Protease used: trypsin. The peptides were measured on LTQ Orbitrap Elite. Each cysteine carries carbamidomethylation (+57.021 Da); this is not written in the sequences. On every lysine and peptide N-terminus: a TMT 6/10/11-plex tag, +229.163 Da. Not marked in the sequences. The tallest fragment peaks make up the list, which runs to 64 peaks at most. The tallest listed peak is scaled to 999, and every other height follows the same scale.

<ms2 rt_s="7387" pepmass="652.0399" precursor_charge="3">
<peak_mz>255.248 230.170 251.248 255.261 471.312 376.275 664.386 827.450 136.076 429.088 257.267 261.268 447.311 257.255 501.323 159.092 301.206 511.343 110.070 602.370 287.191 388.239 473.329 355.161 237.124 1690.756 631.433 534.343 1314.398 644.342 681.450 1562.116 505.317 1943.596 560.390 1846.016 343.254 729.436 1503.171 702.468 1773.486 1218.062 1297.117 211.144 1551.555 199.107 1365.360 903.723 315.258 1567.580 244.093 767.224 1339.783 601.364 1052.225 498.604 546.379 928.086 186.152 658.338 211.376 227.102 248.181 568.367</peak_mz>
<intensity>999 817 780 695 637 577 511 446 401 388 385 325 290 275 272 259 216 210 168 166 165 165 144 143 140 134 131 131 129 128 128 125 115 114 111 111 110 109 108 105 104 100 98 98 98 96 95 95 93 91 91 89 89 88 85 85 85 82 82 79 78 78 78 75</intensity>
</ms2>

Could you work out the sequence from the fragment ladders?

The precursor sits at m/z 652.0399 with charge 3+, so the neutral mass is 1953.098 Da.

y series from the C-terminal end, starting value H2O + H+ (19.018):
y1 376.275: +357.257 = K(+229.16)
y2 447.311: +71.036 = A
y3 560.390: +113.079 = L/I
y4 631.433: +71.043 = A
y5 702.468: +71.035 = A
What remains between the final y ion and the whole peptide (MH+)? 1251.64 = an unresolved gap

Reading from the N-terminal end, the b series starts at a proton (1.007):
b1 301.206: +300.199 = A with the terminal +229.16
b2 388.239: +87.033 = S
b3 501.323: +113.084 = L/I
b4 664.386: +163.063 = Y
b5 827.450: +163.064 = Y

Across the two ladders, b 827.450 to the complement of y 702.468: 425.19 = an unresolved gap

The steps fix ASLYY<gap 425.19>AALAK, where a mass stands for residues that they leave open. L is written for L/I.

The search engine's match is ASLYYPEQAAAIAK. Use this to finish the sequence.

425.19 = PEQA (calculated 425.191)
Peptide mass: 1953.098 Da (calculated).

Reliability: 99%
Peak assignments: 376.28 is y(1); 447.31 is y(2); 560.39 is y(3); 631.43 is y(4); 702.47 is y(5); 301.21 is b(1); 388.24 is b(2); 501.32 is b(3); 664.39 is b(4); 827.45 is b(5); 473.33 is a(3); 355.16 is internal-PEQ; 136.08 is imm Y; 230.17 is tag ion